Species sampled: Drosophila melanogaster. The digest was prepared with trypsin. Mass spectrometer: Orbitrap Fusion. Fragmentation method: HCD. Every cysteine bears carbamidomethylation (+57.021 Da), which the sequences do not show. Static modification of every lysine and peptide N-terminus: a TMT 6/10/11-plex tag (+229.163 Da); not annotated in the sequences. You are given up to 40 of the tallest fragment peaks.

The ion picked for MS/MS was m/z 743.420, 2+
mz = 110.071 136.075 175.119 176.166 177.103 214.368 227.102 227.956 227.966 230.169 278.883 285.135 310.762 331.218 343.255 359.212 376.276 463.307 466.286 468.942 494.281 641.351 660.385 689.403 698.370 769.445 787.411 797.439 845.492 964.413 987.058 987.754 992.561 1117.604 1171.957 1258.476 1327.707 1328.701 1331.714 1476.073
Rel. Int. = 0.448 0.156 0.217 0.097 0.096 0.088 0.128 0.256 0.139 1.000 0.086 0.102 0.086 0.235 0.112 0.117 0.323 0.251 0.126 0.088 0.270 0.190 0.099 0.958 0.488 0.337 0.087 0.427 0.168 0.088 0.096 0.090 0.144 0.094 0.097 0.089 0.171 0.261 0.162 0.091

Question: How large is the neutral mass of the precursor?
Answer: 1484.825 Da, from (m/z − 1.00728) × 2.

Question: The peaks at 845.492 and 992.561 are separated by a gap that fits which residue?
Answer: Taking the difference yields 147.069, in agreement with phenylalanine (F), residue mass 147.068.

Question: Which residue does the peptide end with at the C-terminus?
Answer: Lysine, symbol K.

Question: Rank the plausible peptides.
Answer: TYFGVPESK
Posterior probability: 99%
Other contenders: n/a

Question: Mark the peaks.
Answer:
immonium Y 136.075
int. PE 227.102
whole tag 230.169
b1 331.218
y1 376.276
y2 463.307
a2 466.286
b2 494.281
b3 641.351
y4 689.403
b4 698.370
a5 769.445
b5 797.439
y6 845.492
y7 992.561

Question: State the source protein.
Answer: Dihydrofolate reductase (Dhfr, P17719), residues 55 to 63.

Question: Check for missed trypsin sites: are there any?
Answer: No missed sites.

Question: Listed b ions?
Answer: b1, b2, b3, b4 and b5.